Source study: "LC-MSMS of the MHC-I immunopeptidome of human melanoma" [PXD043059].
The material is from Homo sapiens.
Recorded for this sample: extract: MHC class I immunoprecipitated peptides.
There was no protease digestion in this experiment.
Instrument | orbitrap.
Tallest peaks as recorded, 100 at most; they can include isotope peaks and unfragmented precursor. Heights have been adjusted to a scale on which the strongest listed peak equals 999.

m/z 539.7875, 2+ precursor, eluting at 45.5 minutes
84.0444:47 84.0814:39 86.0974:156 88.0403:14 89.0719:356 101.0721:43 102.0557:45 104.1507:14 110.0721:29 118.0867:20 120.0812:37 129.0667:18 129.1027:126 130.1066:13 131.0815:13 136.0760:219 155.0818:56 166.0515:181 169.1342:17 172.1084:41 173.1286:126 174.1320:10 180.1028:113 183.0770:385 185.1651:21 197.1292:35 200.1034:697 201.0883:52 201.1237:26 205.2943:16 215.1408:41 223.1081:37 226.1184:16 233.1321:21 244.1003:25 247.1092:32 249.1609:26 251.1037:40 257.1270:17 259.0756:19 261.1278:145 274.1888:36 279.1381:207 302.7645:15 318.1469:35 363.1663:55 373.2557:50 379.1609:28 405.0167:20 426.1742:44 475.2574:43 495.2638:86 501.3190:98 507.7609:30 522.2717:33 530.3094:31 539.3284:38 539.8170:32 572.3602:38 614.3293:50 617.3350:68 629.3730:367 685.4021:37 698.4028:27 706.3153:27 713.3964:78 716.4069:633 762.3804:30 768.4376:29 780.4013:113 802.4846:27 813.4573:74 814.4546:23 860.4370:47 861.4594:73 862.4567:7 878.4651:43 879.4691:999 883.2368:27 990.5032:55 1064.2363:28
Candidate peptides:
  AQYSGAQVRV (99%)
Modified residues: none; Share of listed intensity explained: 58%; Species: Homo sapiens; Observed mass: 1077.560 Da; Order taken from the database: A1-Q2
Peak annotations: Imm-Q-NH3 = 84.0444 | Imm-Q = 101.0721 | y1 = 118.0867 | GA internal = 129.0667 | Imm-Y = 136.0760 | a2 = 172.1084 | b2-NH3 = 183.0770 | b2 = 200.1034 | YS-CO internal = 223.1081 | YS internal = 251.1037 | GAQ internal = 257.1270 | y2 = 274.1888 | b3 = 363.1663 | y3 = 373.2557 | QYS internal = 379.1609 | y9-H2O++ = 495.2638 | y4 = 501.3190 | y5 = 572.3602 | y6 = 629.3730 | y7-H2O = 698.4028 | b7 = 706.3153 | y7 = 716.4069 | y8-H2O = 861.4594 | y8-H2O isotope = 862.4567 | y8 = 879.4691 | y9-NH3 = 990.5032